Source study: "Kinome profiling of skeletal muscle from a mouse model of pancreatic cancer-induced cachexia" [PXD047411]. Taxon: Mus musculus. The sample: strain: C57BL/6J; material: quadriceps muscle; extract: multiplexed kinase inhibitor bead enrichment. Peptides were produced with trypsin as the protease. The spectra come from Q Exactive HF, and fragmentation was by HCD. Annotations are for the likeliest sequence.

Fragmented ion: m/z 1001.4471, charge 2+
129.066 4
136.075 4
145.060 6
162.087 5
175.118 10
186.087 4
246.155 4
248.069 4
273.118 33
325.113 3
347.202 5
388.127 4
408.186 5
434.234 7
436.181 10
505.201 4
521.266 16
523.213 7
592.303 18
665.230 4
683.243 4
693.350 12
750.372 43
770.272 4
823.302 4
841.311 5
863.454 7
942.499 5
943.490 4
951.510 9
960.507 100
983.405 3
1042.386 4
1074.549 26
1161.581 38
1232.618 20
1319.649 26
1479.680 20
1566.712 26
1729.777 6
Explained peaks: 175.118 y1 +R, 246.155 y2 +A, 347.202 y3 +T, 434.234 y4 +S, 521.266 y5 +S, 592.303 y6 +A, 693.350 y7 +T, 750.372 y8 +G, 863.454 y9 +L, 960.507 y10 +P, 1074.549 y11 +N, 1161.581 y12 +S, 1232.618 y13 +A, 1319.649 y14 +S, 1479.680 y15 +C[Carbamidomethyl], 1566.712 y16 +S, 1729.777 y17 +Y, 145.060 b2 +SG, 273.118 b3 +Q, 436.181 b4 +Y, 523.213 b5 +S, 683.243 b6 +C[Carbamidomethyl], 770.272 b7 +S, 841.311 b8 +A, 1042.386 b10 +SN, 942.499 y10-H2O, 505.201 b5-H2O, 665.230 b6-H2O, 823.302 b8-H2O, 408.186 a4, 186.087 internal GQ, 248.069 internal SC[Carbamidomethyl], 136.075 imm. Y
Candidate: SGQYSC[Carbamidomethyl]SASNPLGTASSTAR
Match probability: 99%
PTMs: carbamidomethylation on C6; Elemental formula: C79H128N26O33S; Explained intensity: 94%; Cleavages seen: 18 of 19; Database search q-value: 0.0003; Protein match: Titin (Ttn, A2ASS6); Residues: 7130-7149; Species: Mus musculus; Peptide ends: one end was not made by the enzyme; Order taken from the database: S1-G2